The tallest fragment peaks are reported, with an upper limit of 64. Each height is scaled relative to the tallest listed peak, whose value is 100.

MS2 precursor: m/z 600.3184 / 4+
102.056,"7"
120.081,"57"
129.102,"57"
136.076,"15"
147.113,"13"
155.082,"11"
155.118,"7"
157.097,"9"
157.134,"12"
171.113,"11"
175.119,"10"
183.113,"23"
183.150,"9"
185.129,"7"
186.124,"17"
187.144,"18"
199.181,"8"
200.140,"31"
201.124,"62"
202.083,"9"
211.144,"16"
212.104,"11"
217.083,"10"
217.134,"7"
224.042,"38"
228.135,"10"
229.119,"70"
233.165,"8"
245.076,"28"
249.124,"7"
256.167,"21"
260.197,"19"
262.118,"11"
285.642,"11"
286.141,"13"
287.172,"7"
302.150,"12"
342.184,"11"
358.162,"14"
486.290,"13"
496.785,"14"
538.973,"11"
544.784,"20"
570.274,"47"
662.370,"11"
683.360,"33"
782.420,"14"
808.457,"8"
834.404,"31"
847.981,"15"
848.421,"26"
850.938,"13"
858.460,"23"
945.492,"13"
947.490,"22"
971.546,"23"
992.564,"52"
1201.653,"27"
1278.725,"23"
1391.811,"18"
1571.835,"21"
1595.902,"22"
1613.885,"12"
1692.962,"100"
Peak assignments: 175.119 -> y_1+, 570.274 -> y_6+, 285.642 -> y_6++, 683.360 -> y_7+, 342.184 -> y_7++, 782.420 -> y_8+, 992.564 -> y_10+, 496.785 -> y_10++, 1278.725 -> y_13+, 1391.811 -> y_14+, 1595.902 -> y_16+, 1692.962 -> y_17+, 229.119 -> b_2+, 358.162 -> b_3+, 858.460 -> b_16++, 201.124 -> a_2+, 155.082 -> int PG, 171.113 -> int LG, 183.150 -> int PL-CO, 186.124 -> int GK, 202.083 -> int NS, 211.144 -> int PL, 217.083 -> int DE-CO, 228.135 -> int LGG, 245.076 -> int DE, 262.118 -> int FN, 287.172 -> int TGK, 302.150 -> int PGF, 102.056 -> Imm-E, 120.081 -> Imm-F
Top hit: IDEFNSPGFITGKPLVLGGSHGR 99%
PTMs: none; Formula: C108H168N30O32; Theoretical neutral mass: 2397.2441 Da; Cleavages seen: 11 of 22; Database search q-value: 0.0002; Protein match: Cryptic catabolic NAD-specific glutamate dehydrogenase GudB (gudB, P50735); Protein positions: 177-199; Organism: Bacillus subtilis; Observed mass: 2397.244 Da

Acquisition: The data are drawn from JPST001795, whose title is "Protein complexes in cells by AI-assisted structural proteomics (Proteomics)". The sample is from Bacillus subtilis subsp. subtilis str. 168. Experimental condition: strain: 168. Proteins were digested with trypsin. What were the spectra measured on? Q Exactive.